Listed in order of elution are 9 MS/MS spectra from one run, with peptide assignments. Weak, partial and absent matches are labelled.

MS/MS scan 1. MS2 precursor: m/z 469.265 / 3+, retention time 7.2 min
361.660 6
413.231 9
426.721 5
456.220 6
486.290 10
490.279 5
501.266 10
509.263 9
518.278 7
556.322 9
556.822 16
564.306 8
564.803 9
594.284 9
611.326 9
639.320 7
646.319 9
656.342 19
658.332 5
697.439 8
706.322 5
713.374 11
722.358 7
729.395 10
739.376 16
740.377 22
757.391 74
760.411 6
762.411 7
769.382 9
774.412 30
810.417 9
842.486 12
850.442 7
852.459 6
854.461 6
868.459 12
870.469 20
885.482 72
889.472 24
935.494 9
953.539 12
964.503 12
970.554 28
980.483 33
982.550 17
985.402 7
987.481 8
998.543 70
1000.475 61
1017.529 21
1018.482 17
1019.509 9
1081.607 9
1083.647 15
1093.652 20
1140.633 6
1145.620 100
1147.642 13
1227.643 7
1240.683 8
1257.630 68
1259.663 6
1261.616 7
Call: FIKQQRDTKLE
Probability: 95%
Other contenders: none in contention
Bond coverage: 5 of 10
Peak identities: {"y4": 490.279, "y8++": 509.263, "y9-H2O++": 564.306, "b9-NH3++": 564.803, "y7": 889.472, "y8-NH3": 1000.475, "b8": 1017.529, "b9": 1145.620, "y10-H2O": 1240.683}

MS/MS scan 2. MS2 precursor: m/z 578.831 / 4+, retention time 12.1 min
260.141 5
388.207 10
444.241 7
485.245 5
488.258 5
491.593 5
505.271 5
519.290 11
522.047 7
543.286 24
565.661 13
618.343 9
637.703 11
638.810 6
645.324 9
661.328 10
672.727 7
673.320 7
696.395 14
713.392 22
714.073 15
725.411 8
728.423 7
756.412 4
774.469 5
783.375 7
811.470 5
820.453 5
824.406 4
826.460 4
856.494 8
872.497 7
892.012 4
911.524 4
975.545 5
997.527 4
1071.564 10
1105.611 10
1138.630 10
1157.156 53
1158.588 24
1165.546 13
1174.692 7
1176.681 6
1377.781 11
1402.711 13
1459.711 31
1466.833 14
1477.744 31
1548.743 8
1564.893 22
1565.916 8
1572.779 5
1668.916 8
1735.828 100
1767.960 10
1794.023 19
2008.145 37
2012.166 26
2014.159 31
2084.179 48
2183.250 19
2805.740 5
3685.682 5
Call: [Acetyl]-SVAGLKKQFHKATQKVSEKVG
Probability: 90%
Other contenders: none in contention
Bond coverage: 7 of 20
Peak identities: {"y5++": 260.141, "b15+++": 565.661, "y6": 618.343, "b19+++": 713.392, "y20+++": 728.423, "y8-H2O": 856.494, "y9": 975.545, "b10": 1138.630, "y11": 1174.692, "b16": 1794.023, "y19": 2084.179, "y20": 2183.250}

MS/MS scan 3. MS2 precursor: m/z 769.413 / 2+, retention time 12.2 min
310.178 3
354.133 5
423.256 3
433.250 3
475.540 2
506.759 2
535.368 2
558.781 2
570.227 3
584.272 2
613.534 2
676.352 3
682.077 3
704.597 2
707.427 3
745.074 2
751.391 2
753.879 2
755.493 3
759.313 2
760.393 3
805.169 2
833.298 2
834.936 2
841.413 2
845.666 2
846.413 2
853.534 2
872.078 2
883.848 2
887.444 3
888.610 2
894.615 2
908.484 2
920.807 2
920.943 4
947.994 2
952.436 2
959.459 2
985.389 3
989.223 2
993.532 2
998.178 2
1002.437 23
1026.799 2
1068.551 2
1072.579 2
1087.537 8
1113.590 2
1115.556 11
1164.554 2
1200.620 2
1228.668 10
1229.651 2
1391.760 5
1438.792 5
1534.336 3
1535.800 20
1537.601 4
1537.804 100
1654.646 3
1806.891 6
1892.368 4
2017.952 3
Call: LYRPGHYDILYK
Probability: 90%
Other contenders: none in contention
Bond coverage: 4 of 11
Peak identities: {"y2": 310.178, "y3": 423.256, "b3": 433.250, "prec-H2O++": 760.393, "b7": 887.444, "y9-H2O": 1087.537, "b9": 1115.556, "prec": 1537.804}

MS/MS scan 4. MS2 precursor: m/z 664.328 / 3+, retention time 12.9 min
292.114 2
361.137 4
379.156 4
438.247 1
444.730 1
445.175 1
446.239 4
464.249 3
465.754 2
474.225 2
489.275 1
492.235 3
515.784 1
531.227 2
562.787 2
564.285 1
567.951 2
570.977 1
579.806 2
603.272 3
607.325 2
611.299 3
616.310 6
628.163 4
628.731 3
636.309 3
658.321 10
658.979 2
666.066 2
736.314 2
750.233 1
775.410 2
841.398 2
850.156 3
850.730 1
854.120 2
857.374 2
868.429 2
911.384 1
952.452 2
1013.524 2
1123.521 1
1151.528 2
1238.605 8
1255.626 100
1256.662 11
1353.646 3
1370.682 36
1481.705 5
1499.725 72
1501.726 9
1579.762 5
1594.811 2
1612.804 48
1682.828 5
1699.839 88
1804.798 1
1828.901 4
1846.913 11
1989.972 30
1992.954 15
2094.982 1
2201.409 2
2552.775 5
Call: SGFSLEDPQTHANRIYR
Probability: 99%
Other contenders: none in contention
Bond coverage: 9 of 16
Peak identities: {"b4": 379.156, "a5": 464.249, "b5-H2O": 474.225, "b5": 492.235, "y8++": 515.784, "y9++": 579.806, "b6-H2O": 603.272, "y15+++": 616.310, "prec-H2O+++": 658.321, "b7": 736.314, "y6-NH3": 775.410, "y16++": 952.452, "y8-NH3": 1013.524, "y11-NH3": 1353.646, "y11": 1370.682, "y12-H2O": 1481.705, "y12": 1499.725, "y13-H2O": 1594.811, "y13": 1612.804, "y14-NH3": 1682.828, "y14": 1699.839, "y15-H2O": 1828.901, "y15": 1846.913}

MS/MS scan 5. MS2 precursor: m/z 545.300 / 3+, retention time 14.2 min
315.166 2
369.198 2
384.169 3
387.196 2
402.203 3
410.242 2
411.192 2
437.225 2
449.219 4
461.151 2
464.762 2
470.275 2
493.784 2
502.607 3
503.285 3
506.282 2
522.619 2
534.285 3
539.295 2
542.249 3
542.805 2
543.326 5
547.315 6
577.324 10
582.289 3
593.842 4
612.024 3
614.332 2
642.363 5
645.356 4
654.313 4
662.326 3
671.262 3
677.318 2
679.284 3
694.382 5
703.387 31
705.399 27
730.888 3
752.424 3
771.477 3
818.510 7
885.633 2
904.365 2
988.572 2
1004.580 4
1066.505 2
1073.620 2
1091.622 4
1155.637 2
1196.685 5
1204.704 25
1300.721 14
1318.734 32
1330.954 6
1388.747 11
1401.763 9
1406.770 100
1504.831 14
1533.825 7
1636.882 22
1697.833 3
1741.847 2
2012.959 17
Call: [Acetyl]-SVSNLSWLKKKSQS
Probability: 99%
Other contenders: none in contention
Bond coverage: 8 of 13
Peak identities: {"int SNL": 315.166, "int LSW": 387.196, "y8-H2O++": 493.784, "prec-H2O+++": 539.295, "y5": 577.324, "y10-H2O++": 593.842, "y12-H2O++": 694.382, "y12++": 703.387, "y7": 818.510, "y8": 1004.580, "y9": 1091.622, "y10": 1204.704, "y11-H2O": 1300.721, "y11": 1318.734, "y12-NH3": 1388.747, "y13": 1504.831}

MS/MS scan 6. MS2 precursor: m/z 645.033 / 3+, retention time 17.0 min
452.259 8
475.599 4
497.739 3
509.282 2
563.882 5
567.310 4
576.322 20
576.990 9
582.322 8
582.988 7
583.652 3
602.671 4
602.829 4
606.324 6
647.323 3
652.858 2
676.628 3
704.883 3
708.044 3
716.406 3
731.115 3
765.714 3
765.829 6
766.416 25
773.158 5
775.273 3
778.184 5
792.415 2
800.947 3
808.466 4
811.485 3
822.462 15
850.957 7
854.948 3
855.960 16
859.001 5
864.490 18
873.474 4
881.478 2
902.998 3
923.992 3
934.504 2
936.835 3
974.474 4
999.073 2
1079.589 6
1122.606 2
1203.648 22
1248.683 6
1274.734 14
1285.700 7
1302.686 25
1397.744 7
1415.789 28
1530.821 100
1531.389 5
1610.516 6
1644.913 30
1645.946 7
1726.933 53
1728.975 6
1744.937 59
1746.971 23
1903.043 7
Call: VHSKPAREQLGVLDITIG
Probability: 75%
Other contenders: none in contention
Peak identities: {"b4": 452.259, "b15++": 822.462, "b16-NH3++": 864.490, "b11": 1203.648, "b12-NH3": 1285.700, "b13": 1415.789, "b14": 1530.821, "b16-H2O": 1726.933, "b16": 1744.937}

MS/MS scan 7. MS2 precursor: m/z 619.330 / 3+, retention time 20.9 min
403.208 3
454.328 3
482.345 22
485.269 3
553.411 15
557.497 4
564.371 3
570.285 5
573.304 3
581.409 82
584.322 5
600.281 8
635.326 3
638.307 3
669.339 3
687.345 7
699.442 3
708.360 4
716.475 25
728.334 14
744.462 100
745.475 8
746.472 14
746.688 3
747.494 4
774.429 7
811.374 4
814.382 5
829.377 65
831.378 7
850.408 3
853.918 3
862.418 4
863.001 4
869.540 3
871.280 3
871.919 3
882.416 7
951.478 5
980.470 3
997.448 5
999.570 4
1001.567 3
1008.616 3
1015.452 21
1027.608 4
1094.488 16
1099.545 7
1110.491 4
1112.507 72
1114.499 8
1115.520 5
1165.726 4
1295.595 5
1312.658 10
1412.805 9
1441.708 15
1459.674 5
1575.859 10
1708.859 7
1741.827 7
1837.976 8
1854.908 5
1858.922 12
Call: RLLVVYPWTQRYFD
Probability: 99%
Other contenders: none in contention
Bond coverage: 9 of 13
Peak identities: {"b4": 482.345, "a5": 553.411, "b5": 581.409, "y4": 600.281, "int PWTQR": 669.339, "a6": 716.475, "y5": 728.334, "b6": 744.462, "y6-H2O": 811.374, "y6": 829.377, "y7-H2O": 997.448, "y7": 1015.452, "b8": 1027.608, "y8-H2O": 1094.488, "y8": 1112.507, "b11": 1412.805, "b12": 1575.859}

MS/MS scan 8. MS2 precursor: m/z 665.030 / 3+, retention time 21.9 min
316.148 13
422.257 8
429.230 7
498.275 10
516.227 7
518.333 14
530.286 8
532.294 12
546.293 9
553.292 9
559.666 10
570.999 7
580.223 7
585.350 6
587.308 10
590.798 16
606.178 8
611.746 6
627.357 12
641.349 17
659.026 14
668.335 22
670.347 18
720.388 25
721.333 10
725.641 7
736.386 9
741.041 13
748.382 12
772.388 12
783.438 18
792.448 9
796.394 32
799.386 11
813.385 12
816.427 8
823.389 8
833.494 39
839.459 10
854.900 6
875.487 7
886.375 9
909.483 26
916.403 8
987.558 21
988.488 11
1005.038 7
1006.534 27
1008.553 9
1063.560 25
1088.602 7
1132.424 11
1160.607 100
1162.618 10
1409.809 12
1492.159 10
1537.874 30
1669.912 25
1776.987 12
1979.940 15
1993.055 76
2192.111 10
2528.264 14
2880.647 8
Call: DTVIKYLPGPLQDMFKK
Probability: 50%
Other contenders: DTVLKYLPGPLQDMFKK (confidence 50%)
The sequence fits with Ile and with Leu.
Peak identities for the first candidate: {"b3": 316.148, "b4": 429.230, "int IKYL": 518.333, "y9++": 532.294, "prec-H2O+++": 659.026, "y5": 668.335, "b6": 720.388, "y6": 796.394, "y14++": 839.459, "y7": 909.483, "b9": 987.558, "y8": 1006.534, "y9": 1063.560, "y10": 1160.607, "y15": 1776.987}

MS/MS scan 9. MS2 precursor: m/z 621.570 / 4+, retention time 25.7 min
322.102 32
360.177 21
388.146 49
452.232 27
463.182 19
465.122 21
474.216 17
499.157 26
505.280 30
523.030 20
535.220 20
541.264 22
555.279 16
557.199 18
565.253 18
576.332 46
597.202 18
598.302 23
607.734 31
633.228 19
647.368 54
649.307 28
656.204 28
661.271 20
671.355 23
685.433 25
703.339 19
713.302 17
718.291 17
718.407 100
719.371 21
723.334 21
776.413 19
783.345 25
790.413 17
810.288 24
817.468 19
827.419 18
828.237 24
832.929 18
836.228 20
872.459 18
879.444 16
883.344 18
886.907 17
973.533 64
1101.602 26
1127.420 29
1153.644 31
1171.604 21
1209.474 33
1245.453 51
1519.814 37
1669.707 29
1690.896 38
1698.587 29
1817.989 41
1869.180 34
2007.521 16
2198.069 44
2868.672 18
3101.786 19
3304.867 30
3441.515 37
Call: [Acetyl]-MDVFMKGLSMAKEGVVAAAEKTK
Probability: 90%
Other contenders: none in contention
Bond coverage: 9 of 22
Peak identities: {"b3": 388.146, "b8-NH3++": 474.216, "b4": 535.220, "y5": 576.332, "y6": 647.368, "b20+++": 703.339, "y7": 718.407, "y8": 817.468, "y15": 1519.814, "y18": 1817.989}

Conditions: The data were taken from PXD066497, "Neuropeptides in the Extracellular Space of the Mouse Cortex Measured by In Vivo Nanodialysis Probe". The sample material stems from Mus musculus. Digestion enzyme: none used. Source instrument: timsTOF Pro.